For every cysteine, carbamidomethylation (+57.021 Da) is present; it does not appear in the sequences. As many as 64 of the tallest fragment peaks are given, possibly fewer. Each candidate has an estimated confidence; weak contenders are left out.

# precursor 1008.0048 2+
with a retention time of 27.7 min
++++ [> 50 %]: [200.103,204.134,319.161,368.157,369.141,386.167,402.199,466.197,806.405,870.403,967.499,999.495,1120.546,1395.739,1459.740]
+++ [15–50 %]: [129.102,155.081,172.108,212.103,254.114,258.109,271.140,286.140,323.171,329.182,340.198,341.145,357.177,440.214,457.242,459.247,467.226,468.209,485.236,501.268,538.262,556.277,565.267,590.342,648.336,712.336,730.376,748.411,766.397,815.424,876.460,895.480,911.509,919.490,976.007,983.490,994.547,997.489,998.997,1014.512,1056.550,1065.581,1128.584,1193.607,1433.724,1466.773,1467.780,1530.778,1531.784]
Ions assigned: 204.13 (y2 +GK) | 319.16 (y3 +D) | 466.20 (y4 +M[+15.9949]) | 565.27 (y5 +V) | 712.34 (y6 +F) | 870.40 (y8 +SA) | 983.49 (y9 +I) | 1120.55 (y10 +H) | 1459.74 (y13 +PNK) | 730.38 (y13^2+) | 1530.78 (y14 +A) | 815.42 (y15^2+ +V) | 200.10 (b2 +QA) | 271.14 (b3 +A) | 386.17 (b4 +D) | 485.24 (b5 +V) | 556.28 (b6 +A) | 129.10 (y1-H2O) | 402.20 (y4-CH4SO) | 501.27 (y5-CH4SO) | 648.34 (y6-CH4SO) | 806.41 (y8-CH4SO) | 919.49 (y9-CH4SO) | 1056.55 (y10-CH4SO) | 1395.74 (y13-CH4SO) | 1466.77 (y14-CH4SO) | 254.11 (b3-NH3) | 368.16 (b4-H2O) | 369.14 (b4-NH3) | 467.23 (b5-H2O) | 468.21 (b5-NH3) | 538.26 (b6-H2O) | 1014.51 (b10-H2O) | 1128.58 (b11-NH3) | 1433.72 (b14-NH3) | 172.11 (a2) | 457.24 (a5) | 976.01 (parent-CH4SO^2+) | 999.00 (parent-H2O^2+) | 999.50 (parent-NH3^2+) | 212.10 (int PN) | 258.11 (int AAD) | 286.14 (int ADV) | 340.20 (int PNK) | 357.18 (int AADV) | 590.34 (int PNKHI) | 1467.78 (y14-CH4SO isotope) | 1531.78 (y14 isotope)
Candidate: QAADVAPNKHISAFVM[+15.9949]DGK
Confidence: high
Modifications: oxidation on M16; Formula: C87H139N25O28S; Theoretical neutral mass: 2013.9942 Da; Precursor error: +0.4 ppm; Bonds covered: 13 of 18; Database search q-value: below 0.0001; Order not fixed by the main ion series: Q1-A2, P7-K9, S12-A13, G18-K19

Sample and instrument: The specimen is from Prevotella intermedia ATCC 25611 = DSM 20706. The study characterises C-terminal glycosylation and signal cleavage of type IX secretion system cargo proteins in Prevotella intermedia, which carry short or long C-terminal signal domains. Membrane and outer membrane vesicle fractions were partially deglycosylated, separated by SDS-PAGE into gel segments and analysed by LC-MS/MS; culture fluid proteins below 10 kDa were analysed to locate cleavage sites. Protease for the digest: trypsin. Instrument for these spectra: Orbitrap Fusion Lumos.